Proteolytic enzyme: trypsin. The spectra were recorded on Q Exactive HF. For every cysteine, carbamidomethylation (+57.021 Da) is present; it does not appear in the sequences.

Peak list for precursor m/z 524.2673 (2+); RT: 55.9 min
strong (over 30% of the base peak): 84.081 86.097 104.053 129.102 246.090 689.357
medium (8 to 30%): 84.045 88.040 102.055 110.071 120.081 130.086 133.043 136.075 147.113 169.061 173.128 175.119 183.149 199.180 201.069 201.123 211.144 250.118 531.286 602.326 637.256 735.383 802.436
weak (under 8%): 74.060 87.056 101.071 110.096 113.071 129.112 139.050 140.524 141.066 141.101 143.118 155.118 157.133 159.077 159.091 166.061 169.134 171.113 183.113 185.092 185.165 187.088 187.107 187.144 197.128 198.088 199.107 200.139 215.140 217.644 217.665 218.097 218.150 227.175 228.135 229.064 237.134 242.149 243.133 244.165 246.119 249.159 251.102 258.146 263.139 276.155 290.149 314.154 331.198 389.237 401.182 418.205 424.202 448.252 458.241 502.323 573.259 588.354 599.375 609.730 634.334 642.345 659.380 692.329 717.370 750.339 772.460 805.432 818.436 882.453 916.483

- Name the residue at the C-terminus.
  Arginine, R.

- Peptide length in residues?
  Number of residues: 9.

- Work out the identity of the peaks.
  y1 at 175.119, y2 at 290.149, y3 at 418.205, y4 at 531.286, y5 at 602.326, y6 at 689.357, y7 at 802.436, y8 at 916.483, b2 at 246.090, y3-NH3 at 401.182, b2-NH3 at 229.064, a2 at 218.097, immonium Q-NH3 at 84.045, immonium L/I at 86.097, immonium N at 87.056, immonium D at 88.040, immonium Q at 101.071, immonium M at 104.053, immonium R at 129.112

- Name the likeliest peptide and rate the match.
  {"MNLSAIQDR": "very high, 99%"}